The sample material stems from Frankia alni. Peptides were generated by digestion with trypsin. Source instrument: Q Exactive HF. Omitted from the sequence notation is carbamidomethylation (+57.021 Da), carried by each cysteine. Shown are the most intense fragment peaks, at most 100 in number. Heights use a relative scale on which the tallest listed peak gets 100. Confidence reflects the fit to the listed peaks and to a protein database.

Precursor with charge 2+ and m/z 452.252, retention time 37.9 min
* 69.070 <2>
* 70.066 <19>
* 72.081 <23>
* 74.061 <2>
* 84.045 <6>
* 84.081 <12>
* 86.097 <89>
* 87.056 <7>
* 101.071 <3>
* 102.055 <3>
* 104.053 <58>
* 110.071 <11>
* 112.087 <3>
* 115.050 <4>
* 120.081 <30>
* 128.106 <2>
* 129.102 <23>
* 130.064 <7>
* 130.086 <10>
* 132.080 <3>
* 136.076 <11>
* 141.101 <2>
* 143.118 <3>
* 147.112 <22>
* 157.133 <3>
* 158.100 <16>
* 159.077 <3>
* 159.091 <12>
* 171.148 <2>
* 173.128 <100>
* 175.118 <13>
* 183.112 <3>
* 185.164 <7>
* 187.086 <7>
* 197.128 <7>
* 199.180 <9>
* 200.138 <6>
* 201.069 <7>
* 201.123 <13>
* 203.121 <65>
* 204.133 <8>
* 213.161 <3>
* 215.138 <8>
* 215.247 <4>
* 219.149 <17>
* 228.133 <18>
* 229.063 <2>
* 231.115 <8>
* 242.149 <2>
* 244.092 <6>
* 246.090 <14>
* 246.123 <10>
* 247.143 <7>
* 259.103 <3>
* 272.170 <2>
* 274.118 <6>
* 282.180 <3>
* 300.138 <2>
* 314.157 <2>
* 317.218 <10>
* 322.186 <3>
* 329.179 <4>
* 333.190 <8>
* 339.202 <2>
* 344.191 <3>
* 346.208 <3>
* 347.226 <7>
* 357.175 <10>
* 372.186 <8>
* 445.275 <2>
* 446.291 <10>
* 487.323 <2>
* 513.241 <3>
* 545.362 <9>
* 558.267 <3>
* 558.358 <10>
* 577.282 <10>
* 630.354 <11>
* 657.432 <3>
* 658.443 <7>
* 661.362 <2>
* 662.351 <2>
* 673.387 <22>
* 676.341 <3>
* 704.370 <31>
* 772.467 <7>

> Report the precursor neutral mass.
902.489 Da, found by subtracting 1.00728 from the m/z and multiplying the difference by 2.

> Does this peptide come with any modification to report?
Nope.

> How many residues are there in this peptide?
The peptide has 9 residues.

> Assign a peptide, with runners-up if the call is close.
MVDAGLLGK
Posterior probability: 99%

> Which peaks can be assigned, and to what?
72.081 imm. V | 84.081 imm. K-NH3 | 86.097 imm. L/I | 104.053 imm. M | 129.102 y_1-H2O | 130.086 y_1-NH3 | 147.112 y_1 | 203.121 a_2 | 204.133 y_2 | 231.115 b_2 | 242.149 int. AGL | 244.092 int. DAG | 317.218 y_3 | 357.175 int. DAGL | 487.323 y_5 | 558.358 y_6 | 673.387 y_7

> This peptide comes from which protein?
3-hydroxybutyryl-CoA dehydrogenase (Beta-hydroxybutyryl-CoA dehydrogenase) (BHBD) (FRAAL1983, Q0RPA0), residues 300 to 308.

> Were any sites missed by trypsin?
No.

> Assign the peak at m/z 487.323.
m/z 487.323 represents y_5, namely the last 5 residues (GLLGK), charge 1+.

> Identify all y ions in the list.
y1, y2, y3, y5, y6 and y7.